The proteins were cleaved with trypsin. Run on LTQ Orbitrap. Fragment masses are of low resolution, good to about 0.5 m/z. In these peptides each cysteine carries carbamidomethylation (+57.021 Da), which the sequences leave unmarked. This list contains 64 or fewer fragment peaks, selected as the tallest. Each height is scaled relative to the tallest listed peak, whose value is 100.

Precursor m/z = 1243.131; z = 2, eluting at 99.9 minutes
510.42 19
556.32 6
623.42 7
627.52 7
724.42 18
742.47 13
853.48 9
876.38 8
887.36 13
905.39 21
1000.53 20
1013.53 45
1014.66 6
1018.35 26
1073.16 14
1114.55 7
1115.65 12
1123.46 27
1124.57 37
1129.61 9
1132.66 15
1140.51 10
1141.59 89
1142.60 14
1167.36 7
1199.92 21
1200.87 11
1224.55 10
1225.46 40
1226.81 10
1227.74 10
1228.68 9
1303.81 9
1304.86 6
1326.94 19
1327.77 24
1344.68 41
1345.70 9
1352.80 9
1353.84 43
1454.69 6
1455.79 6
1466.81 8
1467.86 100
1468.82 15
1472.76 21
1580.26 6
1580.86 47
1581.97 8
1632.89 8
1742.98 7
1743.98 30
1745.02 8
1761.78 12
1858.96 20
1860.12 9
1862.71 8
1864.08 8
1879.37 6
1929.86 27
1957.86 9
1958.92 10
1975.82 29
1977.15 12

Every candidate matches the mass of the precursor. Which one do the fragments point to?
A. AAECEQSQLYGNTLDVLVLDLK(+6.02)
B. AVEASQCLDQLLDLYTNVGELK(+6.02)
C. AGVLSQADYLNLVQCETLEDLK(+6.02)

AGVLSQADYLNLVQCETLEDLK(+6.02), option C. Tally of matched b and y ions: 2 for A, 1 for B and 26 for C.

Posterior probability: 0.99
Matched peaks: y4+ at 510.42, b6+ at 556.32, y5+ at 623.42, b7+ at 627.52, y6+ or b8-H2O+ at 724.42, b8+ at 742.47, y7+ at 853.48, b9-H2O+ at 887.36, b9+ at 905.39, b10-H2O+ at 1000.53, y8+ at 1013.53, y8+ iso1 at 1014.66, b10+ at 1018.35, y18++ at 1073.16, b11-H2O+ at 1114.55, b11-NH3+ at 1115.65, y9-H2O+ at 1123.46, y9-NH3+ at 1124.57, y19++ at 1129.61, b11+ at 1132.66, y9+ at 1141.59, y9+ iso1 at 1142.60, b13-NH3+ at 1327.77, b13+ at 1344.68, b13+ iso1 at 1345.70, y11+ at 1353.84, b14-H2O+ at 1454.69, y12+ at 1467.86, y12+ iso1 at 1468.82, b14+ at 1472.76, y13+ at 1580.86, y13+ iso1 at 1581.97, b15+ at 1632.89, y14+ at 1743.98, y14+ iso1 at 1745.02, b16+ at 1761.78, y15+ at 1858.96, y15+ iso1 at 1860.12, b17+ at 1862.71, y16+ at 1929.86, b18-H2O+ at 1957.86, b18-H2O+ iso1 at 1958.92, b18+ at 1975.82